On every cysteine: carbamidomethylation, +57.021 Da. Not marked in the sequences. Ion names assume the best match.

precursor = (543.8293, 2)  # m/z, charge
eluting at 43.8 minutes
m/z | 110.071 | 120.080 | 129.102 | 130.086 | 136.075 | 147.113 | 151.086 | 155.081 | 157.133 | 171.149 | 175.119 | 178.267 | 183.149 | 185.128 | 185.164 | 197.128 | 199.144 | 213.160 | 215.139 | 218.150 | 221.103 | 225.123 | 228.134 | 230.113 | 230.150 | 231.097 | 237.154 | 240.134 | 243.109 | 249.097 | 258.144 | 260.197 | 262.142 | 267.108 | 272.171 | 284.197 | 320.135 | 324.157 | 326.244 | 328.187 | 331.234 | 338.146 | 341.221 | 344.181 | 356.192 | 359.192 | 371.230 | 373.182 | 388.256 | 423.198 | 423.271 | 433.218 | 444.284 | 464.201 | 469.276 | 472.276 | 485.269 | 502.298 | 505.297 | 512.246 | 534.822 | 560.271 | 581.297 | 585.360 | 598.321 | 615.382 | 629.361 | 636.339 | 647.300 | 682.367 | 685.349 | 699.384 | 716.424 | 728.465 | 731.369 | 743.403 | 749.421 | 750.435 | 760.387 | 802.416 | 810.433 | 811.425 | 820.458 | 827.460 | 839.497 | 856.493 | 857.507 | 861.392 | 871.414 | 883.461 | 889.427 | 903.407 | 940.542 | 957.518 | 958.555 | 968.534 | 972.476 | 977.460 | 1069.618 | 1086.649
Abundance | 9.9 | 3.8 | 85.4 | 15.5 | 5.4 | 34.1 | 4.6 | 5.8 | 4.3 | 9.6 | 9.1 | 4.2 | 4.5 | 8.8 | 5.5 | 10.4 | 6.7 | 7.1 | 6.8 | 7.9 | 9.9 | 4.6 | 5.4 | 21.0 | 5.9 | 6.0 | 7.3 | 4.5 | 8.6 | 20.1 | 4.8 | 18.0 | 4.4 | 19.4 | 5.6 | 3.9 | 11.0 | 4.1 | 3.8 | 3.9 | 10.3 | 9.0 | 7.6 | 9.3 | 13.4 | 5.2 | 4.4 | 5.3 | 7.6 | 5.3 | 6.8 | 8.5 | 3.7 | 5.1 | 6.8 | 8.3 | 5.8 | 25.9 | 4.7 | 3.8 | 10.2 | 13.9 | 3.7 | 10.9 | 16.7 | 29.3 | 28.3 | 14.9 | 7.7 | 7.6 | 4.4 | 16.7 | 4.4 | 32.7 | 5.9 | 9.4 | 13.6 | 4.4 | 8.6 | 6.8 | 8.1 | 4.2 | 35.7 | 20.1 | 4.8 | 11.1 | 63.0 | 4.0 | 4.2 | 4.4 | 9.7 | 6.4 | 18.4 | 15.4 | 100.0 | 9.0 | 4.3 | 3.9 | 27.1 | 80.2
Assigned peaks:
147.113 → y1 +K
260.197 → y2 +I
388.256 → y3 +Q
502.298 → y4 +N
615.382 → y5 +I
728.465 → y6 +I
857.507 → y7 +E
958.555 → y8 +T
230.150 → b2 +KT
359.192 → b3 +E
472.276 → b4 +I
585.360 → b5 +I
827.460 → b7 +NQ
940.542 → b8 +I
129.102 → y1-H2O
130.086 → y1-NH3
371.230 → y3-NH3
485.269 → y4-NH3
839.497 → y7-H2O
810.433 → b7-NH3
444.284 → a4
534.822 → p-H2O^2
1086.649 → p
341.221 → int(IIN)
344.181 → int(TEI)
356.192 → int(INQ)
469.276 → int(IINQ)
Top hit: KTEIINQIK, very high, 99%
Mods: none; Calculated monoisotopic mass: 1085.6445 Da; Protein: RIIa domain-containing protein (g.18045, A0A1B6F8J6); Neutral mass: 1085.644 Da; Residues whose order the peaks leave open: none
Likely co-fragmented peptide: EHALMSGTIK, charge 2, m/z 543.78; its peaks: b2 267.108, b3 338.146, y5 505.297, y6 636.339, y7 749.421, y8 820.458, y9 957.518

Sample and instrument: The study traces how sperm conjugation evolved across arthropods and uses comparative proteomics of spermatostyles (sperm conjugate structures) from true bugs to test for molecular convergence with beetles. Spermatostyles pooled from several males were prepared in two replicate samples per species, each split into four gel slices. Sample details: organism: Cuerna striata; material: spermatostyles (pooled from several males); extract: SDS-PAGE gel slice, in-gel tryptic digest; fraction: gel slice 2. Digestion enzyme: trypsin. Which instrument? Orbitrap Fusion Lumos.